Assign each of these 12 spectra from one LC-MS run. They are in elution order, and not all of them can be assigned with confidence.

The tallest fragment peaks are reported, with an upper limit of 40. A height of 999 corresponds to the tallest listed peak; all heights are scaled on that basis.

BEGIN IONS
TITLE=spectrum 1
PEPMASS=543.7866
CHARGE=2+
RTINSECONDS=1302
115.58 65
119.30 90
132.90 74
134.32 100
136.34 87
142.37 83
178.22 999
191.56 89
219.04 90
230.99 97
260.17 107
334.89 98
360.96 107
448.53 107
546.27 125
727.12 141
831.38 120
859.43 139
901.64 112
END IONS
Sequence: INAK(gg)ANEGR - more likely than not
Precursor neutral mass: 1085.559 Da
Fragment matches:
859.43  y7
546.27  y5

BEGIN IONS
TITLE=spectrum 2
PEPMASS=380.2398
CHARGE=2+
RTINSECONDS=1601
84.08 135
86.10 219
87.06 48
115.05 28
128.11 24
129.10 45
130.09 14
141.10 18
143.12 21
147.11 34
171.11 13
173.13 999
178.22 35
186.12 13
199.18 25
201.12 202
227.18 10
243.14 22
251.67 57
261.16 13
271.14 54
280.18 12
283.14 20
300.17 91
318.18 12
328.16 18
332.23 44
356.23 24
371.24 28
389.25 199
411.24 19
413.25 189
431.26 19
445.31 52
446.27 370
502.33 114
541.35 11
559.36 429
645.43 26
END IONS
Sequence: SILGNKK - about even
Precursor neutral mass: 758.465 Da
Fragment matches:
173.13  a2
559.36  y5
446.27  y4
86.10  L/I immonium
201.12  b2
389.25  y3
413.25  LGNK internal
84.08  K-NH3 immonium
300.17  GNK internal
87.06  N immonium
129.10  y1-H2O
147.11  y1
371.24  y3-H2O
199.18  IL-CO internal
243.14  NK internal
143.12  LG-CO internal
130.09  y1-NH3
171.11  LG internal
280.18  y5^2+
227.18  IL internal

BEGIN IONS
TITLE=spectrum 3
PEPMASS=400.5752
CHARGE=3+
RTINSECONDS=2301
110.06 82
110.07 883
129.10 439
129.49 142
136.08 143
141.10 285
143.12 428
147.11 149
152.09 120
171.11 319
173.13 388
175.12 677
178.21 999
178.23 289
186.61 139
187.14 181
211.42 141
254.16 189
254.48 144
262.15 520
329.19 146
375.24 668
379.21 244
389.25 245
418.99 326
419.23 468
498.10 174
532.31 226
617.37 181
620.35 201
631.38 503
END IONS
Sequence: unidentified
Precursor neutral mass: 1198.704 Da

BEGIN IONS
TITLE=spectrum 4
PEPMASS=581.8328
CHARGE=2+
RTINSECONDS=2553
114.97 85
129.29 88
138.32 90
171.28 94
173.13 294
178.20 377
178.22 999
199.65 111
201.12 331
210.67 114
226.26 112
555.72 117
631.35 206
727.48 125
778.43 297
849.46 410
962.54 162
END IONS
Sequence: TVIAFRAQEK - highly likely
PTMs: none; Calculated mass: 1161.6506 Da; Backbone bonds with an ion: 3 of 9; Protein: ATP-binding cassette sub-family B member 5 (ABCB5, Q2M3G0); Precursor neutral mass: 1161.651 Da; Order not fixed by the main ion series: T1-V2, A4-F5, R6-K10
Fragment matches:
849.46  y7
201.12  b2
173.13  a2
631.35  y5
962.54  y8

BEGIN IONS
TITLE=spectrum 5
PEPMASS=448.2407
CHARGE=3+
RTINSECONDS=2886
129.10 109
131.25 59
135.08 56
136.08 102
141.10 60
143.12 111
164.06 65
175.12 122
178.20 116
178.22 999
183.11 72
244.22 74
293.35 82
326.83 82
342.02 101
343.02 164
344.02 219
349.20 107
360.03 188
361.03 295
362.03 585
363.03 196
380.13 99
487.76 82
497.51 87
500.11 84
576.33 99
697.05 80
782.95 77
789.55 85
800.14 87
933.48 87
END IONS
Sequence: unknown
Precursor neutral mass: 1341.700 Da

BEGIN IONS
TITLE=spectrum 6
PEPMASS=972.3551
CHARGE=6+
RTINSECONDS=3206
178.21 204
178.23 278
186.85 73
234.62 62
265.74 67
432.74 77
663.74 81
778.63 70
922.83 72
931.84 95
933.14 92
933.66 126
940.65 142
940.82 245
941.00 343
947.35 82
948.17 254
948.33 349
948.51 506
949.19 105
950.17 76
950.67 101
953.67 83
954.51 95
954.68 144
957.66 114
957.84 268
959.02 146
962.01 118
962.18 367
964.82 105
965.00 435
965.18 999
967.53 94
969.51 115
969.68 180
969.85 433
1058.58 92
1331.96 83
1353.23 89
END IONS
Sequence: no confident match
Precursor neutral mass: 5828.087 Da

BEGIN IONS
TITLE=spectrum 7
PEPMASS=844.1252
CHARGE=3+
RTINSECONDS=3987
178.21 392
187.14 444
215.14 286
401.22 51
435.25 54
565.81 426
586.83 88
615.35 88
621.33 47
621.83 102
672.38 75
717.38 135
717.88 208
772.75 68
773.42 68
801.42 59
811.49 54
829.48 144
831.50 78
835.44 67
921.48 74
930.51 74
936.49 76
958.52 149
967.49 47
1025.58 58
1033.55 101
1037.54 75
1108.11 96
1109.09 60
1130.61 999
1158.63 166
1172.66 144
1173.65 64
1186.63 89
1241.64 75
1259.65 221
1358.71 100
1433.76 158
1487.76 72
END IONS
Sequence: no reliable match
Precursor neutral mass: 2529.354 Da

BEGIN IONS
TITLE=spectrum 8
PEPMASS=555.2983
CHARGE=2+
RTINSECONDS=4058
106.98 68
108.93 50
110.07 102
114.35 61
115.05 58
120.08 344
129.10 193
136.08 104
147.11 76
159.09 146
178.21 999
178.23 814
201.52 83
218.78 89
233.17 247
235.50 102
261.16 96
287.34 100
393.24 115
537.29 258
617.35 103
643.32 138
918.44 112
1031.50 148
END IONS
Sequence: none found
Precursor neutral mass: 1108.582 Da

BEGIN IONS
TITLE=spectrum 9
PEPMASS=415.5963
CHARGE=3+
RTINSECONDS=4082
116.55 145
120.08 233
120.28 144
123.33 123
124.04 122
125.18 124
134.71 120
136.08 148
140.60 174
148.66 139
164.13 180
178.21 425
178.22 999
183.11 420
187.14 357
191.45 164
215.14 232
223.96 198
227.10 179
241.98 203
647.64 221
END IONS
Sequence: no reliable match
Precursor neutral mass: 1243.767 Da

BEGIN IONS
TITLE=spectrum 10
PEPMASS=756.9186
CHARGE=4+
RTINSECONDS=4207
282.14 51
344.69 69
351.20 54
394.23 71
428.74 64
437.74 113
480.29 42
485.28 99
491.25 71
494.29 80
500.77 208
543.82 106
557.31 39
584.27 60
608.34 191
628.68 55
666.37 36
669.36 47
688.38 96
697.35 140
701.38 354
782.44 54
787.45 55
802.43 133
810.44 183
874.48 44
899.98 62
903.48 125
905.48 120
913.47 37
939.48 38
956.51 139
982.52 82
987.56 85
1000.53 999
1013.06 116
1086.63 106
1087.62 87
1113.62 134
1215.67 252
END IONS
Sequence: no peptide assigned
Precursor neutral mass: 3023.645 Da

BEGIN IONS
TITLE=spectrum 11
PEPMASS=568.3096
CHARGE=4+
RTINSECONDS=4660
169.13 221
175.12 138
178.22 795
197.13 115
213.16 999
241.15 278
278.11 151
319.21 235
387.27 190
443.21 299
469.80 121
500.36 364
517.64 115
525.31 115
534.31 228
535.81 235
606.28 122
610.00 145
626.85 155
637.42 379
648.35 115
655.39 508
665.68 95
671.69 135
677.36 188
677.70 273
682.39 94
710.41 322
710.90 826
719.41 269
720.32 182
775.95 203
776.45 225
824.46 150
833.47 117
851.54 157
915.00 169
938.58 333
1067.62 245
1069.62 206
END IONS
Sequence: no reliable match
Precursor neutral mass: 2269.209 Da

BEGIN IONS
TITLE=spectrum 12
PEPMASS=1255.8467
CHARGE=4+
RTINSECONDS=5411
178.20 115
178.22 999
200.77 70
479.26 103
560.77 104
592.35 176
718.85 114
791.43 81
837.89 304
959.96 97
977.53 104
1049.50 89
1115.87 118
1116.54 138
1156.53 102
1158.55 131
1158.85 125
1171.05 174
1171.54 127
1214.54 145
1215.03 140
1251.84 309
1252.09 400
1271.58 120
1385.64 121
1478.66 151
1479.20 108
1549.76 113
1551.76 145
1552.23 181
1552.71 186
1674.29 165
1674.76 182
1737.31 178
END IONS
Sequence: not identified
Precursor neutral mass: 5019.358 Da

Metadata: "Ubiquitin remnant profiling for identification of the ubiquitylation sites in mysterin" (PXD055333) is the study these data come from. This one is from Homo sapiens. The sample: strain: HEK293T; material: cells; genotype: mysterin RING finger and ATPase mutant (H4014N/K2426A/K2775A) overexpression; extract: K-ε-GG ubiquitin remnant peptide enrichment. Proteins were cut into peptides with trypsin. Fragmentation: HCD; instrument: Orbitrap Fusion Lumos.